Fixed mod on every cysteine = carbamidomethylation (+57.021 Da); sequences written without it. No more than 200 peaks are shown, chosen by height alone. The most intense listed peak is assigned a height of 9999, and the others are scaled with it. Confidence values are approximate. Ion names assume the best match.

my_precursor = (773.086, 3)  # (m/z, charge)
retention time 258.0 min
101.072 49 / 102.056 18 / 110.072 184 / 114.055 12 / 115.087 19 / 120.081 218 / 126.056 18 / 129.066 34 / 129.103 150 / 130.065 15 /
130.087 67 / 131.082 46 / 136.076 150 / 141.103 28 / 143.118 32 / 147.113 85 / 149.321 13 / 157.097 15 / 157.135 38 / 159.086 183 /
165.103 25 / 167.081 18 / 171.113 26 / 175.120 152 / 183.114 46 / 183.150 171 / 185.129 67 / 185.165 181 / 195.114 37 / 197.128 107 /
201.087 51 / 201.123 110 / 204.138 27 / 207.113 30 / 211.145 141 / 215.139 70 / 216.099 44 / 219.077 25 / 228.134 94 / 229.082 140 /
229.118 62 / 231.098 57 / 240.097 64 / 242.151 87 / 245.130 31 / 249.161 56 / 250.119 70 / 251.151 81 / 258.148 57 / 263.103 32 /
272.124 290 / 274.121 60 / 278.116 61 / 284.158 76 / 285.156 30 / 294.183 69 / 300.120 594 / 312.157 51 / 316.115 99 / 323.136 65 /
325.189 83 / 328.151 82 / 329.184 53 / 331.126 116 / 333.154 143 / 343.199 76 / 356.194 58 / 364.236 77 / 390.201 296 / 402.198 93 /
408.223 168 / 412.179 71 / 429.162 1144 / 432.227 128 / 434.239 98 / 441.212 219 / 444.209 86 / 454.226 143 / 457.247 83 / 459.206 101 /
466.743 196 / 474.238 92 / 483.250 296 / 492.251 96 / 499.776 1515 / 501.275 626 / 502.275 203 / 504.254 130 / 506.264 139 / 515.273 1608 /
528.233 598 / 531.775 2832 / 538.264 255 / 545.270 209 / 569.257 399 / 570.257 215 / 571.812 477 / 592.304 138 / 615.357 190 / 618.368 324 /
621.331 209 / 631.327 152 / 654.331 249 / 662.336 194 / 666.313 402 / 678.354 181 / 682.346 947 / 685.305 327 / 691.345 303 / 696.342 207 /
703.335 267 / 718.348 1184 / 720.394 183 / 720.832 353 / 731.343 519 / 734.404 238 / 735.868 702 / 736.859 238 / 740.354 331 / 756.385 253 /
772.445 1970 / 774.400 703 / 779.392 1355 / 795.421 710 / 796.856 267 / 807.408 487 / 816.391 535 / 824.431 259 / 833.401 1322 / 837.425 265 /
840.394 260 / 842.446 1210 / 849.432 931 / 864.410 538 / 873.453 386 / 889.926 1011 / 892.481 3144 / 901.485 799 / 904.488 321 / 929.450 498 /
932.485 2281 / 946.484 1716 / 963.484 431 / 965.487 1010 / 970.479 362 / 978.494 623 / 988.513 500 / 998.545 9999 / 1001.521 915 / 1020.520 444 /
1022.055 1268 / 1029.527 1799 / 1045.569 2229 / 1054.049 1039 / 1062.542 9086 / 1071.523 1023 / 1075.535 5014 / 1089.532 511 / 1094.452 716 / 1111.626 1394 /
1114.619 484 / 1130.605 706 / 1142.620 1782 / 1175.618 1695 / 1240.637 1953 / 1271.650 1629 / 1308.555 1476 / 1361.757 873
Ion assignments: 175.120 = y1 +R; 965.487 = y8; 483.250 = y8++; 1062.542 = y9 +P; 531.775 = y9++; 1175.618 = y10 +L; 1054.049 = y18++; 211.145 = b2 +IP; 779.392 = b7; 892.481 = b8 +I; 1142.620 = b10 +LH; 571.812 = b10++; 901.485 = y8-CH4SO; 998.545 = y9-CH4SO; 499.776 = y9-CH4SO++; 1111.626 = y10-CH4SO; 1022.055 = y18-CH4SO++; 932.485 = b17-NH3++; 183.150 = a2; 1114.619 = a10; 312.157 = internal-PDV; 325.189 = internal-PIN; 364.236 = internal-ILH; 569.257 = internal-PDVEQ; 666.313 = internal-PPDVEQ; 682.346 = internal-PDVEQI; 101.072 = immonium Q; 102.056 = immonium E; 110.072 = immonium H; 136.076 = immonium Y; 570.257 = internal-PDVEQ isotope
Ranking: {"IPPDVEQILHLPPINM(ox)GVYR": "high"}
Modifications: oxidation on M16
Chemical formula: C106H169N27O29S
Neutral mass: 2316.236 Da
Order not fixed by the main ion series: I1-P2, P3-Q7, L9-H10, P13-Y19

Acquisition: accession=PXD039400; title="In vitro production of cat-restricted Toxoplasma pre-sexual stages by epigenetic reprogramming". Species in the dataset: Homo sapiens and Toxoplasma gondii RH. Experimental condition: strain: RH AP2XII-1 mAID / AP2XI-2 mAID; material: infected human foreskin fibroblast cells; genotype: AP2XII-1 and AP2XI-2 conditional double knockdown (auxin-inducible degron); treatment: indole-3-acetic acid (AP2 depletion); time: 48 h; medium: DMEM with 10% fetal bovine serum. Protease used: trypsin. Mass spectrometer: Q Exactive HF.